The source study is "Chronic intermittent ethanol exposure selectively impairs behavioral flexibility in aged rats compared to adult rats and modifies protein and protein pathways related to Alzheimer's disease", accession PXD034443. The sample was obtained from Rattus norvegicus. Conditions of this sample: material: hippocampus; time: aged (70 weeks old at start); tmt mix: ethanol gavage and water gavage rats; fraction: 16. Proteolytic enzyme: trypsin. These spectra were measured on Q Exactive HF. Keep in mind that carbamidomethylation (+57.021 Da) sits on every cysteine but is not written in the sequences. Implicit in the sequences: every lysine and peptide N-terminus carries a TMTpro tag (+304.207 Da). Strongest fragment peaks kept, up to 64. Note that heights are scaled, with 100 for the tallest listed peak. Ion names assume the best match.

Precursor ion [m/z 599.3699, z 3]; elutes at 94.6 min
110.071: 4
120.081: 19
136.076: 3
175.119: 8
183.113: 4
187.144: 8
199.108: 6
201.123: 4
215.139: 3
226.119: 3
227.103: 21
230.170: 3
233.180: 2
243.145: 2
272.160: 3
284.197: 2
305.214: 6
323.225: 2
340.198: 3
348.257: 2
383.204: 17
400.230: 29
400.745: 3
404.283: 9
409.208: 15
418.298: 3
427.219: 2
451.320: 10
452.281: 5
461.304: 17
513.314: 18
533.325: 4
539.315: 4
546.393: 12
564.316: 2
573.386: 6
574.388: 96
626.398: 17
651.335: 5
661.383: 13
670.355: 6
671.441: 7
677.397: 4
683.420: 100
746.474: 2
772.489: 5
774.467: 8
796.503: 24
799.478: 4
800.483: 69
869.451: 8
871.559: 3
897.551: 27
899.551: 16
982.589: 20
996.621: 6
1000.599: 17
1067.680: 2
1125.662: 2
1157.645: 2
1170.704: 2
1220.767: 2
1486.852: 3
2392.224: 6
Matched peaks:
175.12,y1
183.11,internal VT-H2O
187.14,internal TL-CO
199.11,internal PE-CO
201.12,internal VT
215.14,internal TL
226.12,internal PGA
227.10,internal PE
272.16,internal TLG
284.20,internal LGI
305.21,intact tag
383.20,y4-NH3
400.23,y4
404.28,b1
427.22,internal PEVT
461.30,b2
513.31,y5
546.39,a3
574.39,b3
626.40,y6
671.44,b4
683.42,y7
772.49,a5
796.50,y8
800.48,b5
871.56,a6
897.55,y9
899.55,b6
982.59,b7-H2O
996.62,y10
1000.60,b7
1125.66,y11
1170.70,b9
Rank 1: VGLPEVTLGILPGAR
Confidence: 0.99
Backbone bonds with an ion: 12 of 14
Organism: Rattus norvegicus